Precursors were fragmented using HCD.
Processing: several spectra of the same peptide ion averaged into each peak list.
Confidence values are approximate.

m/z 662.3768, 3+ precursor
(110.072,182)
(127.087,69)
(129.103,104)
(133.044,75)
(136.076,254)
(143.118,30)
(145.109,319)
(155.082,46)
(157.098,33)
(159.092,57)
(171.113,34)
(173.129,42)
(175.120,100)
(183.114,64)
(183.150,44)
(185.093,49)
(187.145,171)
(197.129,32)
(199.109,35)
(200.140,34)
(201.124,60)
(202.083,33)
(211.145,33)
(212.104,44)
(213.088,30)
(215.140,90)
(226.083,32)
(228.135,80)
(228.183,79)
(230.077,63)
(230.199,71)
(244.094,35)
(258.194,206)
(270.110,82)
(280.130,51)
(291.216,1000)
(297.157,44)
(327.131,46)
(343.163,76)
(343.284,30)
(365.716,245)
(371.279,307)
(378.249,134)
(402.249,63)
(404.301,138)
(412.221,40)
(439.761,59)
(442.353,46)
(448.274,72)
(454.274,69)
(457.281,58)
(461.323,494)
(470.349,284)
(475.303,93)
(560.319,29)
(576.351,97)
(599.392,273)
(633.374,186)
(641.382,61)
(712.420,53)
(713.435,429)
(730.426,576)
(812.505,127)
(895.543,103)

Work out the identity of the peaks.
- int PG-CO, 127.087
- int GL-CO, 143.118
- tag ion, 145.109
- int PG, 155.082
- int GL, 171.113
- int VT-CO, 173.129
- int VT-H2O, 183.114
- int DP-CO, 185.093
- int TL-CO, 187.145
- int TL-H2O, 197.129
- int LN-CO, 200.140
- int VT, 201.124
- int ND-CO, 202.083
- int DP, 213.088
- int TL, 215.140
- int EN-H2O, 226.083
- int LN, 228.135
- int ND, 230.077
- a1, 230.199
- int EN, 244.094
- b1, 258.194
- int DPG, 270.110
- y1, 291.216
- int NDP, 327.131
- int VEN, 343.163
- a2, 343.284
- y6++, 365.716
- b2, 371.279
- y2, 404.301
- a3, 442.353
- y3, 461.323
- b3, 470.349
- y4, 576.351
- b4, 599.392
- y5, 633.374
- y6-H2O, 712.420
- b5, 713.435
- y6, 730.426
- b6, 812.505
- b7-H2O, 895.543

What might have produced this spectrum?
* [iTRAQ4plex]-LIVENVTLNDPGDGLK[iTRAQ4plex] (99%)

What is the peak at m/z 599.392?
m/z 599.392 is labelled b4, which refers to the first 4 residues (LIVE), charge 1+.

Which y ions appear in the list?
y1, y2, y3, y4, y5 and y6.

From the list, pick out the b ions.
b1, b2, b3, b4, b5 and b6.